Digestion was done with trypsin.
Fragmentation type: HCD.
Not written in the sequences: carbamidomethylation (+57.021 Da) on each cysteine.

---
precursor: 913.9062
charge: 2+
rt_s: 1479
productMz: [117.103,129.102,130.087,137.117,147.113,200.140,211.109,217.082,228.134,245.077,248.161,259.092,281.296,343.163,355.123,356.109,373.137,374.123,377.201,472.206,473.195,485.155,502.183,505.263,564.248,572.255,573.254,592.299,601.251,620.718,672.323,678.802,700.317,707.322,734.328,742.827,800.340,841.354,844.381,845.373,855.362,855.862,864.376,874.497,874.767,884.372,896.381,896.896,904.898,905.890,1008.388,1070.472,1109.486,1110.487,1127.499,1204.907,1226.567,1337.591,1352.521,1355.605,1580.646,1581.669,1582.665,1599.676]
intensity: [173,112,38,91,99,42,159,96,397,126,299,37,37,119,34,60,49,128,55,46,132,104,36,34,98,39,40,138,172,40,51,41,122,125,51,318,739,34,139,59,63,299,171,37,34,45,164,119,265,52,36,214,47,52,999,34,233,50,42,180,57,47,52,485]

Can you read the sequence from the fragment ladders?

Given a precursor m/z of 913.9062 and a charge of 2+, the neutral mass equals 1825.798 Da.

y ions read from the C-terminal end; the starting point is water plus a proton (19.018):
y1 147.113: +128.095 = K
y2 248.161: +101.048 = T
y3 377.201: +129.040 = E
y4 505.263: +128.062 = Q
y5 592.299: +87.036 = S
y6 707.322: +115.023 = D
y7 844.381: +137.059 = H
y9 1070.472: +226.091 = perhaps E + P (order unknown)
y10 1127.499: +57.027 = G
y11 1226.567: +99.068 = V
y12 1355.605: +129.038 = E
y14 1599.676: +244.071 = perhaps D + E, or M(+15.99) + P (order unknown)
Remainder from the last y ion to MH+: 227.13 = perhaps A + R, or L/I + N, or Q + V (order unknown)

Series: b; read from: N-terminus; start: a proton (1.007):
b2 228.134: +227.127 = perhaps A + R, or L/I + N, or Q + V (order unknown)
b3 343.163: +115.029 = perhaps D
b4 472.206: +129.043 = E
b5 601.251: +129.045 = E
b6 700.317: +99.066 = V

What the steps support is <227.127><115.029>EEVG<226.091>HDSQETK; they leave the rest open.

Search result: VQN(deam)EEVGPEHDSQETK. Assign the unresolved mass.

227.127 Da is VQ, whose residues add up to 227.127.
115.029 Da is N(deam), whose residues add up to 115.027.
226.091 Da is PE, whose residues add up to 226.095.
Total: 1825.797 Da calculated, 1825.798 Da from the precursor.

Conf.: near certain, 99%
Peak assignments:
mz,ion
1127.499,y10
800.340,y14²⁺
1599.676,y14
228.134,b2
742.827,y13²⁺
248.161,y2
855.862,y15-NH3²⁺
904.898,precursor-H2O²⁺
1226.567,y11
1070.472,y9
1355.605,y12
601.251,b5
864.376,y15²⁺
211.109,b2-NH3
844.381,y7
592.299,y5
374.123,internal N(deam)EE
245.077,internal N(deam)E
707.322,y6
700.317,b6
343.163,b3
129.102,y1-H2O
147.113,y1
564.248,y10²⁺
217.082,internal N(deam)E-CO
855.362,y15-H2O²⁺
356.109,internal N(deam)EE-H2O
377.201,y3
1582.665,y14-NH3
1110.487,y10-NH3
734.328,y13-NH3²⁺
672.323,a6
1337.591,y12-H2O
373.137,internal QN(deam)E
1581.669,y14-H2O
1109.486,y10-H2O
472.206,b4
200.140,a2
573.254,a5
130.087,y1-NH3
259.092,internal EE
502.183,internal QN(deam)EE
505.263,y4
355.123,internal QN(deam)E-H2O